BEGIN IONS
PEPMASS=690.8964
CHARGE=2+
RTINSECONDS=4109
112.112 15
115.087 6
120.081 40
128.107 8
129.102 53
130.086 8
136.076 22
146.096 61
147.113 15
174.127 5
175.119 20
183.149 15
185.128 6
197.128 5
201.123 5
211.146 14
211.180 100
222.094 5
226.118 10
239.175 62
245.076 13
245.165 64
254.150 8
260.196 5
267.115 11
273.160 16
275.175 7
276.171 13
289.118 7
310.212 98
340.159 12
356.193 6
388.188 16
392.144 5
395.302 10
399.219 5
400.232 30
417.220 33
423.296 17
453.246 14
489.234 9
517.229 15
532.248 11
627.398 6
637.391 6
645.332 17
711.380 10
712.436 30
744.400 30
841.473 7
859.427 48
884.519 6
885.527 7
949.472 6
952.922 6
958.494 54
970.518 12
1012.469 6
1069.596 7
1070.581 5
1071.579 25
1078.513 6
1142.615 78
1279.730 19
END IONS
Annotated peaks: y1 +R at 175.119, y3 +QN at 417.220, y4 +D at 532.248, y5 +I at 645.332, y6 +V at 744.400, y7 +D at 859.427, y8 +V at 958.494, y9 +I at 1071.579, y10 +A at 1142.615, b2 +(+26.02)-LV at 239.175, b3 +A at 310.212, b4 +I at 423.296, b6 +VD at 637.391, a1 at 112.112, a2 at 211.180, a4 at 395.302, AI internal at 185.128
Best hit: (+26.02)-LVAIVDVIDQNR (leaning)

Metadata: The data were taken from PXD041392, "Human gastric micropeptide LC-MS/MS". Species: Homo sapiens. The sample: extract: 3-10 kDa ultrafiltration fraction. The peptides come from proteins digested with trypsin. Instrument used: Orbitrap Fusion Lumos. Fragmentation used: HCD.